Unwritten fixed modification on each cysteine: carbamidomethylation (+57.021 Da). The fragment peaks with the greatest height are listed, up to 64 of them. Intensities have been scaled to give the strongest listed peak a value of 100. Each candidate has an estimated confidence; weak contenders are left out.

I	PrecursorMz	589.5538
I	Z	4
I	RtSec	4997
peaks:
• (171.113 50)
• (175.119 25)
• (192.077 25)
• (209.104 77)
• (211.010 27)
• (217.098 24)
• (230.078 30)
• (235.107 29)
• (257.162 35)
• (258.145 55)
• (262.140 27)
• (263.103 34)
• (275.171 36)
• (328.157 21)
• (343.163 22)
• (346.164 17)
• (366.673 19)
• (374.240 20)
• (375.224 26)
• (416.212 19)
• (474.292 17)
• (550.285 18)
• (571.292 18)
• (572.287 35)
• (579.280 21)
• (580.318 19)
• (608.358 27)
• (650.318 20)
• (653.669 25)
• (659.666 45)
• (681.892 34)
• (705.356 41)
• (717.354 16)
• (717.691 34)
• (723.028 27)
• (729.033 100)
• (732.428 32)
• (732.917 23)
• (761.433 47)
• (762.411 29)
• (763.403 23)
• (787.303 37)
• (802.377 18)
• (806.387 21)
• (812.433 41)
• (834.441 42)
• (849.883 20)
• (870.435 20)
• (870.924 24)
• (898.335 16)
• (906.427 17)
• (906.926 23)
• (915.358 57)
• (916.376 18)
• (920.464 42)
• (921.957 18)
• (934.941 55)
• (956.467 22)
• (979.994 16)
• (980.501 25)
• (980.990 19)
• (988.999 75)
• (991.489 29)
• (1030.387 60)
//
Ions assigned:
y2 +QK 275.171
y3 +V 374.240
y11^2 608.358
y12^2 +F 681.892
y14^2 +CT 812.433
y16^2 +TD 920.464
y17^2 +H 988.999
y17^3 659.666
y18^3 +H 705.356
y19^3 +A 729.033
b2 +AV 171.113
b7^2 366.673
b17^2 934.941
b18^2 +L 991.489
y2-18 257.162
y2-17 258.145
y17-18^2 979.994
internal AHH 346.164
y17-18^2 iso1 980.501
Top candidate: AVAHHTDCTFIRVSGSELVQK [99%]
Elemental formula: C101H163N31O32S
Error: +2.5 ppm
Backbone bonds with an ion: 10 of 20
Protein match: 26S proteasome regulatory subunit 8 (Psmc5, P62196)
Order taken from the database: A1-V2, T6-D7, C8-T9, I11-E17, Q20-K21

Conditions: Organism: Mus musculus. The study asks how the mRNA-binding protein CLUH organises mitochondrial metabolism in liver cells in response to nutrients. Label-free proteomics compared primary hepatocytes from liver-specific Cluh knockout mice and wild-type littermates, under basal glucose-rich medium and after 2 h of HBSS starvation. Experimental condition: material: primary hepatocytes; genotype: liver-specific Cluh knockout. Digest: trypsin. Fragment spectra were generated by HCD and measured on Q Exactive.